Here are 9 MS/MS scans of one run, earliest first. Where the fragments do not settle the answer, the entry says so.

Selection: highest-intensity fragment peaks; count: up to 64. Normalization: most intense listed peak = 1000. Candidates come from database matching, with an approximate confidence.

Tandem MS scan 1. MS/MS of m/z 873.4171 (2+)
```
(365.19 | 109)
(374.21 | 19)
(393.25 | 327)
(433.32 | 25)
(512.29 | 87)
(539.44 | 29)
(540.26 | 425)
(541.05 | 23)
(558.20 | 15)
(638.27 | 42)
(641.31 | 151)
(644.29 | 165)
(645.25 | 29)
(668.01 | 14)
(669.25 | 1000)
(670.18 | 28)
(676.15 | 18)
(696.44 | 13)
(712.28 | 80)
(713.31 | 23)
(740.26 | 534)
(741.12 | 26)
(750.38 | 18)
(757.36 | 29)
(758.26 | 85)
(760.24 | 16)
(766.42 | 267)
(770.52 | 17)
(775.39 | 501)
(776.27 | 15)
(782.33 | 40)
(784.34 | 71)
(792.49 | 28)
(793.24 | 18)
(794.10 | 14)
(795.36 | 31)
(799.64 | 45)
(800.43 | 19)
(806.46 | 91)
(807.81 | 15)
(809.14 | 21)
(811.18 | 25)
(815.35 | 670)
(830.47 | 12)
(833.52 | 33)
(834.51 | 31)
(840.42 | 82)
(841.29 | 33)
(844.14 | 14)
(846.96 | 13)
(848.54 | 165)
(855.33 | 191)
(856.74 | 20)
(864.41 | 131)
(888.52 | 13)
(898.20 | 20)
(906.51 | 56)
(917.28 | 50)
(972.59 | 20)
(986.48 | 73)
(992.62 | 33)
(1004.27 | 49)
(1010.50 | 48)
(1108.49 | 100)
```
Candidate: [+229.1629]-SGPS[+79.9663]PLSS[+79.9663]PNGK[+229.1629]
ID confidence: 95%
Mods: a TMT 6/10/11-plex tag on the N-terminus, phosphorylation on S4, phosphorylation on S8 and a TMT 6/10/11-plex tag on K12
Monoisotopic mass: 1744.8204 Da
Precursor mass error: -0.4 ppm
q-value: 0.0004
Fragment matches: 433.32 [y2], 540.26 [b4-H3PO4], 644.29 [y4], 645.25 [y4 iso1], 750.38 [b6-H3PO4], 800.43 [y6-H3PO4], 811.18 [y5], 848.54 [b6], 864.41 [prec-H2O++], 917.28 [b7-H2O], 1004.27 [b8-H3PO4], 1010.50 [y8-H3PO4], 1108.49 [y8]

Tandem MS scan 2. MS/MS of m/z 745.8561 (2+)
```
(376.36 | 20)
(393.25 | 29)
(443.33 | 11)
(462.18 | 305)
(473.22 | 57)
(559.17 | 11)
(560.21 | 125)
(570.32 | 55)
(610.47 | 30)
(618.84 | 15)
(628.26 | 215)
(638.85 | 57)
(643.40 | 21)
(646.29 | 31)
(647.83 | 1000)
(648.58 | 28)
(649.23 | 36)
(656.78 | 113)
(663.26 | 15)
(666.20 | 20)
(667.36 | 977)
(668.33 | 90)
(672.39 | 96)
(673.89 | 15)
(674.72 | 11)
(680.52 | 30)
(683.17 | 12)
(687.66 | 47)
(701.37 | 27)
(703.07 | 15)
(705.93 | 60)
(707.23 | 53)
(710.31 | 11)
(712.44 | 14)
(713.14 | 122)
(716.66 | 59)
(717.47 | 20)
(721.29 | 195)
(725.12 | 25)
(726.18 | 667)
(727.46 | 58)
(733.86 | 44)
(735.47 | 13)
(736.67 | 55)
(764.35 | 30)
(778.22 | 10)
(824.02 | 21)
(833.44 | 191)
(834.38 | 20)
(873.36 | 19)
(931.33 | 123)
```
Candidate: [+229.1629]-YS[+79.9663]PS[+79.9663]PPPK[+229.1629]
ID confidence: 99%
Mods: a TMT 6/10/11-plex tag on the N-terminus, phosphorylation on S2, phosphorylation on S4 and a TMT 6/10/11-plex tag on K8
Monoisotopic mass: 1489.7025 Da
Precursor mass error: -3.2 ppm
Fragment matches: 393.25 [b1], 462.18 [b2-H3PO4], 473.22 [y2], 559.17 [b3-H3PO4], 560.21 [b2], 570.32 [y3], 667.36 [y4], 668.33 [y4 iso1], 726.18 [b4-H3PO4], 833.44 [y6-H3PO4], 931.33 [y6]

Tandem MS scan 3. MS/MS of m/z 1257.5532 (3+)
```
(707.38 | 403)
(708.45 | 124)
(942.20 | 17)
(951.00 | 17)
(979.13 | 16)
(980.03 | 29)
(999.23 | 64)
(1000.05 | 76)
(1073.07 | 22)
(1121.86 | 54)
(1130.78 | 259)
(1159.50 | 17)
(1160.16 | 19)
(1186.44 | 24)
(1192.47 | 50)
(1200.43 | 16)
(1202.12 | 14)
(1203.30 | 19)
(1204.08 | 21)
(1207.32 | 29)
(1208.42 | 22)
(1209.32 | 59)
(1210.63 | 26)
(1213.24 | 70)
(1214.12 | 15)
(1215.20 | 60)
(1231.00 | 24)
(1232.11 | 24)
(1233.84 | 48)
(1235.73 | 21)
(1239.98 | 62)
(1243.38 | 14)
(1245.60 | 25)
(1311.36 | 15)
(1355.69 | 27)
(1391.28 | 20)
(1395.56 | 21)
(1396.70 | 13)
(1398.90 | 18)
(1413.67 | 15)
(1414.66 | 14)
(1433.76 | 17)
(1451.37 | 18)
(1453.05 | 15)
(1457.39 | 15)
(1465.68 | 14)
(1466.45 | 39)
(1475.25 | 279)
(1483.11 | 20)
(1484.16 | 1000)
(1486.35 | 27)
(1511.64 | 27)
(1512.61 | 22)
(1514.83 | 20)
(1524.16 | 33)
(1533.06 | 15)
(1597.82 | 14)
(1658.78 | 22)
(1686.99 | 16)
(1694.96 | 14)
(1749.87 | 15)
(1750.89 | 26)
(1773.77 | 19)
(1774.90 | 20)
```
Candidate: [+229.1629]-LNSSSSSSSNSSNEREDFDSTSSSSST[+79.9663]PPLQPR
ID confidence: 15%
Other contenders: [+229.1629]-LNSSSSSSSNSSNEREDFDS[+79.9663]TSSSSSTPPLQPR - 15%; [+229.1629]-LNSSSSSSSNSSNEREDFDSTSSS[+79.9663]SSTPPLQPR - 10%; [+229.1629]-LNSSSSSSSNSSNEREDFDST[+79.9663]SSSSSTPPLQPR - 10%
The doubt is over which residue is modified.
Fragment matches for the first candidate: 707.38 [y6], 708.45 [y6 iso1], 1130.78 [b19++], 1209.32 [y21++], 1391.28 [y26-H3PO4++], 1511.64 [y14], 1512.61 [y14 iso1]

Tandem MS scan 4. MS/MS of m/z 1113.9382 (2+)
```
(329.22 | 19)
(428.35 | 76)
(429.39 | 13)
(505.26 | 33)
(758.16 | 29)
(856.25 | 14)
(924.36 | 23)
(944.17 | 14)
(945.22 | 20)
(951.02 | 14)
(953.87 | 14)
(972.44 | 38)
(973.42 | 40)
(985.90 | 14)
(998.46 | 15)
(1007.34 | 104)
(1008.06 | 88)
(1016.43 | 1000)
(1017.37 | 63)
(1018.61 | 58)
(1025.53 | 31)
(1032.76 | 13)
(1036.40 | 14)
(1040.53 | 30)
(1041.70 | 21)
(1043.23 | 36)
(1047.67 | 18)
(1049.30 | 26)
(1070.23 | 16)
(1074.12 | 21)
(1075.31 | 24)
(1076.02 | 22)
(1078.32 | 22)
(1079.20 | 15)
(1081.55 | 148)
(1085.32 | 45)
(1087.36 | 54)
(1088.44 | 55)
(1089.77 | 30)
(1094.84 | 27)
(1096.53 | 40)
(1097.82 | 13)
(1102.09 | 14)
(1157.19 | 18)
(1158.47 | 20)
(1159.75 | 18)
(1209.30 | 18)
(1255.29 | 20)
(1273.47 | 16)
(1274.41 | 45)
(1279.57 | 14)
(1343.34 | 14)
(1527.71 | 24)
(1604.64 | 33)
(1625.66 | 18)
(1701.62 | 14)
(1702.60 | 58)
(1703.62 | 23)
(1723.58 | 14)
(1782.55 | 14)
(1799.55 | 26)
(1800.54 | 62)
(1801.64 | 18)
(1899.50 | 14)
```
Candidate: [+229.1629]-VVPGQFDDADSS[+79.9663]DS[+79.9663]ENR
ID confidence: 30%
Other contenders: [+229.1629]-VVPGQFDDADS[+79.9663]SDS[+79.9663]ENR - 30%; [+229.1629]-VVPGQFDDADS[+79.9663]S[+79.9663]DSENR - 30%
The doubt is over which residue is modified.
Fragment matches for the first candidate: 428.35 [b2], 429.39 [b2 iso1], 856.25 [y7-H3PO4], 972.44 [b7], 1087.36 [b8], 1158.47 [b9], 1527.71 [b12], 1604.64 [y14-H3PO4], 1701.62 [y15-H3PO4], 1702.60 [y14], 1703.62 [y14 iso1], 1799.55 [y15], 1800.54 [y16-H3PO4], 1801.64 [y16-H3PO4 iso1]

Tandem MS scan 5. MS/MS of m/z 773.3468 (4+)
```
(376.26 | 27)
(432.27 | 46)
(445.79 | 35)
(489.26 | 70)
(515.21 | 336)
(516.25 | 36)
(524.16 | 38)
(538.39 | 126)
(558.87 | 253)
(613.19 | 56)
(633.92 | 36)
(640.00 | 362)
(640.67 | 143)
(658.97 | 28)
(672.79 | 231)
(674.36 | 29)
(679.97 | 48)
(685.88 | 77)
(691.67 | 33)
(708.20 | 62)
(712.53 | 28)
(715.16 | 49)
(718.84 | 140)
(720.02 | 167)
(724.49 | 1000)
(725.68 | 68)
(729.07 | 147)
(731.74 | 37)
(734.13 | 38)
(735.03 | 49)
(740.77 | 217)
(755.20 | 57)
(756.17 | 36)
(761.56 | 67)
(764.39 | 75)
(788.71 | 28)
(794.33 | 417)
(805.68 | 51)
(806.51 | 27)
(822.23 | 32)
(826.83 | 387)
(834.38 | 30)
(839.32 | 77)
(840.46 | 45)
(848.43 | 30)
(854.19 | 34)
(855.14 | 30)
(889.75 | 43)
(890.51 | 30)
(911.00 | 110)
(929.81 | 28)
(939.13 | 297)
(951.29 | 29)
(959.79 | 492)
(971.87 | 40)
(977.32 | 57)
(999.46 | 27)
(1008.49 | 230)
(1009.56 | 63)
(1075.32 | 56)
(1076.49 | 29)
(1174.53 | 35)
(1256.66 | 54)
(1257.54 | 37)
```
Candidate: [+229.1629]-SDT[+79.9663]PEVHPPLPISQS[+79.9663]PENESNDRR
ID confidence: 60%
Other contenders: [+229.1629]-SDT[+79.9663]PEVHPPLPIS[+79.9663]QSPENESNDRR - 30%
The doubt is over which residue is modified.
Fragment matches for the first candidate: 432.27 [b2], 489.26 [b7-H3PO4++], 515.21 [b3-H3PO4], 516.25 [b3-H3PO4 iso1], 558.87 [y9++], 613.19 [b3], 640.67 [y16+++], 672.79 [y17+++], 740.77 [y12-H2O++ or b11++], 794.33 [y20+++ or y21-H3PO4+++], 826.83 [y21+++], 839.32 [b5], 911.00 [y16-H3PO4++], 939.13 [b15-H3PO4++], 959.79 [y16++], 1008.49 [y17++], 1075.32 [b7], 1076.49 [b7 iso1]

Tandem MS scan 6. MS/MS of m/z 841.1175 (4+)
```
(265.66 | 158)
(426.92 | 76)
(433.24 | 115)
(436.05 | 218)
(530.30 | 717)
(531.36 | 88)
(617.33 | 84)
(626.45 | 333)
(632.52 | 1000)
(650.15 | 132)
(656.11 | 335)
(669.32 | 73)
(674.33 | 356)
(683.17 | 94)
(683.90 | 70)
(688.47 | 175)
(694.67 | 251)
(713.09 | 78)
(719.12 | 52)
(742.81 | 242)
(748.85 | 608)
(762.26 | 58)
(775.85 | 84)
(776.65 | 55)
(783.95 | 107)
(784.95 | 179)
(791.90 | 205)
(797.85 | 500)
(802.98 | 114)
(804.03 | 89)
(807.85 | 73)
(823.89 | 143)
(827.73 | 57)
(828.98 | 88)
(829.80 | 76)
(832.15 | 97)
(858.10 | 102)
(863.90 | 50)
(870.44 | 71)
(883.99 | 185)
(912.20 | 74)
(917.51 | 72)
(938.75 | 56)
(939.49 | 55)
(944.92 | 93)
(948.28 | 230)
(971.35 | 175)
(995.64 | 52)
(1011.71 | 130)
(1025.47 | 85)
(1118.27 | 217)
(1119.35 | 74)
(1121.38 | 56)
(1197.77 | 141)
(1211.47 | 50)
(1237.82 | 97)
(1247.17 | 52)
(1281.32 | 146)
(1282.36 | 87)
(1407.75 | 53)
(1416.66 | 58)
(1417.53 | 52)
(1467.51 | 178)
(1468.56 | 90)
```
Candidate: [+42.0106]-ASES[+79.9663]DTEEFYDAPEDVHLGGGYPVGSPGK[+229.1629]
ID confidence: 40%
Other contenders: [+42.0106]-AS[+79.9663]ESDTEEFYDAPEDVHLGGGYPVGSPGK[+229.1629] - 35%; [+42.0106]-ASESDT[+79.9663]EEFYDAPEDVHLGGGYPVGSPGK[+229.1629] - 10%
The doubt is over which residue is modified.
Fragment matches for the first candidate: 265.66 [y3++], 433.24 [y2], 530.30 [y3], 531.36 [y3 iso1], 617.33 [y4], 626.45 [y17-H2O+++], 632.52 [y17+++], 656.11 [y18+++], 674.33 [y5], 694.67 [y19+++], 713.09 [b6], 748.85 [y20+++], 797.85 [y21+++], 870.44 [y7], 883.99 [y23+++], 917.51 [y24+++], 948.28 [y17++], 971.35 [b8], 1011.71 [y26+++], 1118.27 [b9], 1119.35 [b9 iso1], 1197.77 [b22-H3PO4++], 1281.32 [b10], 1282.36 [b10 iso1], 1407.75 [b26-H2O++], 1467.51 [b12], 1468.56 [b12 iso1]

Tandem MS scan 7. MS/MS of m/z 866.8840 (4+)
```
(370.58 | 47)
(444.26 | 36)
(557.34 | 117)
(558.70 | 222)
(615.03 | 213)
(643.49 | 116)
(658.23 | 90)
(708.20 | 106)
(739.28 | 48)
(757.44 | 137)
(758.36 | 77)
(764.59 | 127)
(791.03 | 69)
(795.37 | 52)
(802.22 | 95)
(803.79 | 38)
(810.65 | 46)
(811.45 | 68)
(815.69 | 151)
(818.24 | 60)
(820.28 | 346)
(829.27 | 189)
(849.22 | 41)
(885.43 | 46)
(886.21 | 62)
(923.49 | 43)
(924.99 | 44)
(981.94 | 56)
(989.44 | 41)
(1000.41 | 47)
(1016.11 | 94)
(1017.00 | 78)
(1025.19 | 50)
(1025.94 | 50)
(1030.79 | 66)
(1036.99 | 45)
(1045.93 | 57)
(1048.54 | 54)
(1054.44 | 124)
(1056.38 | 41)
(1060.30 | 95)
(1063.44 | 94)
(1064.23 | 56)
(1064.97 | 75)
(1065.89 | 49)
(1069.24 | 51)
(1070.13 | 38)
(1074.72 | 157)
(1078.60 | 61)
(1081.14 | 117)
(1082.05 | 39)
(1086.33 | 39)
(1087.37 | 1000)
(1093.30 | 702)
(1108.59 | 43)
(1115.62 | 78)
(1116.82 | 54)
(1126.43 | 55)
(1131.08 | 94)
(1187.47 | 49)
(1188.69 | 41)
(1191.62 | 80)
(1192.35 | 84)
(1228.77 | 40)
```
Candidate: [+229.1629]-TIITVDQDLGELELNDES[+79.9663]SDSDEEM[+15.9949]TAVA
ID confidence: 30%
Other contenders: [+229.1629]-TIITVDQDLGELELNDESS[+79.9663]DSDEEM[+15.9949]TAVA - 25%; [+229.1629]-TIITVDQDLGELELNDESSDS[+79.9663]DEEM[+15.9949]TAVA - 20%; [+229.1629]-TIITVDQDLGELELNDESSDSDEEM[+15.9949]T[+79.9663]AVA - 10%
The doubt is over which residue is modified.
Fragment matches for the first candidate: 444.26 [b2], 557.34 [b3], 615.03 [b9++], 643.49 [b10++], 658.23 [b4], 757.44 [b5], 758.36 [b5 iso1], 764.59 [b12++], 885.43 [b14++], 1115.62 [b8], 1116.82 [b8 iso1], 1191.62 [b19++], 1228.77 [b9]

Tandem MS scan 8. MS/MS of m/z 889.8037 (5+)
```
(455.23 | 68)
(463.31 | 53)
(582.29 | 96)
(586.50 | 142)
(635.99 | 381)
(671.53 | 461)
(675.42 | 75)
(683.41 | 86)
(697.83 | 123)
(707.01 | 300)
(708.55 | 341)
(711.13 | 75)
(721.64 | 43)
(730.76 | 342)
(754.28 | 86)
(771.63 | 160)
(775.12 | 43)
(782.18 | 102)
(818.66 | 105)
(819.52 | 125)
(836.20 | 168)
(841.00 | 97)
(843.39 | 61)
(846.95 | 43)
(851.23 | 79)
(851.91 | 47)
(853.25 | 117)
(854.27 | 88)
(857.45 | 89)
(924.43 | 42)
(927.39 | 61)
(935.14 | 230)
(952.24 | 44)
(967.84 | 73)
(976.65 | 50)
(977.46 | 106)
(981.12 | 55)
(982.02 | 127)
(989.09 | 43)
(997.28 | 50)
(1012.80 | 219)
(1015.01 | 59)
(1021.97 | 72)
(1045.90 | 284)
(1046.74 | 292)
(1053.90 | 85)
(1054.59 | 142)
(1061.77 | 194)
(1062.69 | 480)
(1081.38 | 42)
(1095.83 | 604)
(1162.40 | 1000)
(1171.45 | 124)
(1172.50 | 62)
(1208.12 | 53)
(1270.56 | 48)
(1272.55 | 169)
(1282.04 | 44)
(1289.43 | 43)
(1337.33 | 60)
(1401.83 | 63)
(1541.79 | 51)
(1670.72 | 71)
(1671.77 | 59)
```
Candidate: [+229.1629]-LGLGIDEDEVAAEEPNAAVPDEIPPLEGDEDAS[+79.9663]RMEEVD
ID confidence: 60%
Fragment matches: 586.50 [b9++], 635.99 [b10++], 671.53 [b11++], 683.41 [b5], 707.01 [b12++], 771.63 [b13++], 836.20 [b14++], 935.14 [y16++], 1012.80 [b18++], 1162.40 [y20++ or y10-H3PO4], 1171.45 [b9], 1172.50 [b9 iso1], 1270.56 [b10], 1289.43 [b23++], 1541.79 [b13], 1670.72 [b14], 1671.77 [b14 iso1]

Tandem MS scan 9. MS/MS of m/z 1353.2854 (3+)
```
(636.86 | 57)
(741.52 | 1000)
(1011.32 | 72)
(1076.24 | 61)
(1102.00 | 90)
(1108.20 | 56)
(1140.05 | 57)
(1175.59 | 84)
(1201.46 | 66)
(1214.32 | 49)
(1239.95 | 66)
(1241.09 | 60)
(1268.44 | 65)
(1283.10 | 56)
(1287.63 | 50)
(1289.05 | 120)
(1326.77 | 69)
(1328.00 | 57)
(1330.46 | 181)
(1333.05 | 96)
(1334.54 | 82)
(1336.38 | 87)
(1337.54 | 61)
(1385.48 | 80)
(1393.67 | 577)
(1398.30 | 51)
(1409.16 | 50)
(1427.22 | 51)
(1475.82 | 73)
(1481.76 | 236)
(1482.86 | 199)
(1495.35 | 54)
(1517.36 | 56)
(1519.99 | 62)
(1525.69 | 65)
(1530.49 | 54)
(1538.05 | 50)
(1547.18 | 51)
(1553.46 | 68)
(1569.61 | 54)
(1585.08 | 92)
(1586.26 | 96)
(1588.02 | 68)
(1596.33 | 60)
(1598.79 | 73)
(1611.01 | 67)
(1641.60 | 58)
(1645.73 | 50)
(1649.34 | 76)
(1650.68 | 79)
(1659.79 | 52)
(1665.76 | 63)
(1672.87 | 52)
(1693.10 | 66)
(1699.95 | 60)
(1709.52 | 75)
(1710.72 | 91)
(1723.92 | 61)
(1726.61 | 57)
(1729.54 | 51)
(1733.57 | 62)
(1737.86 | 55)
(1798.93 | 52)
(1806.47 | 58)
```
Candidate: [+229.1629]-ALS[+79.9663]S[+79.9663]EEEEEMGGAAQEPESLLPPSVLDQASVIAER
ID confidence: 40%
Other contenders: [+229.1629]-ALSS[+79.9663]EEEEEMGGAAQEPES[+79.9663]LLPPSVLDQASVIAER - 10%; [+229.1629]-ALS[+79.9663]SEEEEEMGGAAQEPES[+79.9663]LLPPSVLDQASVIAER - 10%
The doubt is over which residue is modified.
Fragment matches for the first candidate: 741.52 [y14++], 1011.32 [y19++], 1175.59 [y22++], 1287.63 [y12], 1289.05 [b21++ or b22-H3PO4++], 1333.05 [y26++], 1393.67 [b9], 1481.76 [y14], 1482.86 [y14 iso1]

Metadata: The biological source of the sample is Homo sapiens. Recorded for this sample: strain: HEK293T; material: cells; extract: phosphopeptide enrichment (Fe-NTA); fraction: 3. Enzyme used for proteolysis: trypsin. Instrument = Orbitrap Fusion Lumos; fragmentation = CID. Low-resolution MS/MS; allow 0.5 m/z on fragment masses.